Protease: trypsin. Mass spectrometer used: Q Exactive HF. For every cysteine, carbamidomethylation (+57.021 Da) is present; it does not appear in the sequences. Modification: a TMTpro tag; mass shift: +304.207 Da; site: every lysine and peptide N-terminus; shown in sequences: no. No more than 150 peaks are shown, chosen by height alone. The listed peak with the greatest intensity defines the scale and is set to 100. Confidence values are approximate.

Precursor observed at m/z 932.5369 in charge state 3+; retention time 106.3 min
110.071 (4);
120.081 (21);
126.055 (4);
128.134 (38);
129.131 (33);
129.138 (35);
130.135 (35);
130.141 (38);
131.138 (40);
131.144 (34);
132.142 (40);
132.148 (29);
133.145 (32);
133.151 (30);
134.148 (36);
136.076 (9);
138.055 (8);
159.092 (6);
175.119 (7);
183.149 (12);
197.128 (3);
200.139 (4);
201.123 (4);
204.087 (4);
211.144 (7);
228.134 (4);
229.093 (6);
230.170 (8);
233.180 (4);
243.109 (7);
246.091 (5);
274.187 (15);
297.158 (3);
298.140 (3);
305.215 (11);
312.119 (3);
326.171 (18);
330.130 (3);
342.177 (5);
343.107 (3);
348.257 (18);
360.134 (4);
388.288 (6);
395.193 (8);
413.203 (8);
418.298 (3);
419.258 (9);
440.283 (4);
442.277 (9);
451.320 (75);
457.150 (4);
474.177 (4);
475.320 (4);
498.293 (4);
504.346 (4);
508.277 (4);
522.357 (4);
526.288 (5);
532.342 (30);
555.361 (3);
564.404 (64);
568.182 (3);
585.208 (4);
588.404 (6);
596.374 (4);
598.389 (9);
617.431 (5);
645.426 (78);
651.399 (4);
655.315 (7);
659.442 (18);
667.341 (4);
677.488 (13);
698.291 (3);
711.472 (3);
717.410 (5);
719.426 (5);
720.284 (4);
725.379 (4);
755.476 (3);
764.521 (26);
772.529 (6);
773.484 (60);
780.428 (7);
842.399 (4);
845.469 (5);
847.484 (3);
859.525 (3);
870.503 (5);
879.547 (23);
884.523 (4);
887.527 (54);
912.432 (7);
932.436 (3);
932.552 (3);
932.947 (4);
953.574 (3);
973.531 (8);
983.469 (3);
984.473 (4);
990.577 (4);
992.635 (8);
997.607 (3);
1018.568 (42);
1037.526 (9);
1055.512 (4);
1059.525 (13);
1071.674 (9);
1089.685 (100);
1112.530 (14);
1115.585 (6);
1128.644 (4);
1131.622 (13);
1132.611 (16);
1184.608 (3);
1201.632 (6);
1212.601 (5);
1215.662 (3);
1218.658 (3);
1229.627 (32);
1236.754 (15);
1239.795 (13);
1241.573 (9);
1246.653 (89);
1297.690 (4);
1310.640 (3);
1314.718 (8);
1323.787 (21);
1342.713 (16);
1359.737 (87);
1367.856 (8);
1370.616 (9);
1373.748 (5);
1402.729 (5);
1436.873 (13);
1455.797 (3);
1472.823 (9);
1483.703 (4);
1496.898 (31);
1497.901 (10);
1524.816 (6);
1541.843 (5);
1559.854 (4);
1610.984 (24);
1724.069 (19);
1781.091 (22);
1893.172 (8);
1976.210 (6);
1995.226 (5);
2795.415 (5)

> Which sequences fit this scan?
NLIQNMNNIISFPLDSLLK
Estimated probability: 99%

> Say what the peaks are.
1089.685 (y7) | 1246.653 (b8) | 1359.737 (b9) | 645.426 (b3) | 451.320 (y1) | 564.404 (y2) | 773.484 (b4) | 887.527 (b5) | 1018.568 (b6) | 132.142 (reporter ion) | 131.138 (reporter ion) | 130.141 (reporter ion) | 128.134 (reporter ion) | 134.148 (reporter ion) | 130.135 (reporter ion) | 129.138 (reporter ion) | 131.144 (reporter ion) | 129.131 (reporter ion) | 133.145 (reporter ion) | 1229.627 (b8-NH3) | 532.342 (b2) | 133.151 (reporter ion) | 132.148 (reporter ion) | 764.521 (y4) | 879.547 (y5) | 1323.787 (y9) | 120.081 (imm F) | 326.171 (int(PLD)) | 1342.713 (b9-NH3) | 1132.611 (b7) | 1236.754 (y8) | 677.488 (y3) | 1436.873 (y10) | 183.149 (int(PL-CO)) | 305.215 (intact tag) | 419.258 (b1) | 1472.823 (b10) | 1071.674 (y7-H2O) | 413.203 (int(PLDS)) | 992.635 (y6) | 211.144 (int(PL)) | 243.109 (int(QN)) | 229.093 (int(NN)) | 1115.585 (b7-NH3) | 617.431 (a3) | 342.177 (int(NNI)) | 526.288 (int(PLDSL)) | 1541.843 (b11-H2O) | 246.091 (int(NM)) | 870.503 (b5-NH3) | 201.123 (int(IS)) | 360.134 (int(NMN)) | 474.177 (int(NMNN)) | 200.139 (int(NI-CO)) | 504.346 (a2) | 1559.854 (b11) | 228.134 (int(NI)) | 990.577 (a6) | 1455.797 (b10-NH3) | 1218.658 (a8) | 755.476 (b4-H2O)

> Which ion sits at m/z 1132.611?
The m/z 1132.611 peak is b7, meaning the first 7 residues (NLIQNMN), charge 1+.

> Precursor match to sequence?
Taking 932.5377 as the calculated m/z, the error equals -0.8 ppm.

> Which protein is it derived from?
ArfGAP with SH3 domain, ankyrin repeat and PH domain 2 (Asap2, A0A8I6GLF1), residues 114 to 132.

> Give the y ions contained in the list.
y1, y2, y3, y4, y5, y6, y7, y8, y9 and y10.